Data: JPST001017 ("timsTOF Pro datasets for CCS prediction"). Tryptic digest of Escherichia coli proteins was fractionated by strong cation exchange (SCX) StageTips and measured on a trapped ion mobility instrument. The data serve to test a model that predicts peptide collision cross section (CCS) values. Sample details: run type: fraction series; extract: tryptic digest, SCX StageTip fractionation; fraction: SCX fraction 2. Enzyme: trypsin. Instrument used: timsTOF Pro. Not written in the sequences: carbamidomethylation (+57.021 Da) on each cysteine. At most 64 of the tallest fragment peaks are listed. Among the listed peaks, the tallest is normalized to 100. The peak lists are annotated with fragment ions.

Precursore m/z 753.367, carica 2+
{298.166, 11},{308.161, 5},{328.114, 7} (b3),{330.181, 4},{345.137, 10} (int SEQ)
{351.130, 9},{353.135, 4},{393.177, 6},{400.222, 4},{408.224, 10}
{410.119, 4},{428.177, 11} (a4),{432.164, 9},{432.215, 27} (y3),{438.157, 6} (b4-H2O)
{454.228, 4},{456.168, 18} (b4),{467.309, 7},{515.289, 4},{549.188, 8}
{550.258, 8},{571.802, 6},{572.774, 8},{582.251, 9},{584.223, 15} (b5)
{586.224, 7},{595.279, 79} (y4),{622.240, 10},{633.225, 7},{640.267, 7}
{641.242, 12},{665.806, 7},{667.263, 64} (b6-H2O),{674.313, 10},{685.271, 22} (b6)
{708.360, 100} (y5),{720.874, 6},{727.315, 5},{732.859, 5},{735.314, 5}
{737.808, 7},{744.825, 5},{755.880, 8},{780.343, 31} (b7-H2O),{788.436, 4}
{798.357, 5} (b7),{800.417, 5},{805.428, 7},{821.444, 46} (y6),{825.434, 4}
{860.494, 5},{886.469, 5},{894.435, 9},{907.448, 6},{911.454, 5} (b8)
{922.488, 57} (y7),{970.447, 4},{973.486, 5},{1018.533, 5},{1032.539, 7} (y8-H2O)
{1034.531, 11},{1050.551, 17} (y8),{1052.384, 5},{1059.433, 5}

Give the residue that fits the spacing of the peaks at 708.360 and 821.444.
The separation is 113.084, consistent with leucine or isoleucine (L/I) at residue mass 113.084.

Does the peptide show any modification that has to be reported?
Yes, the peptide has cyclisation to pyroglutamate on the N-terminus.

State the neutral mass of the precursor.
It is 1504.719 Da, since (m/z − 1.00728) × 2 gives that value.

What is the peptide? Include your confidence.
[Gln->pyro-Glu]-QSEQQTLLYEQR
Confidence: confident
Other possibilities: none in contention

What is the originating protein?
Murein hydrolase activator EnvC (envC, P37690), residues 184 to 195.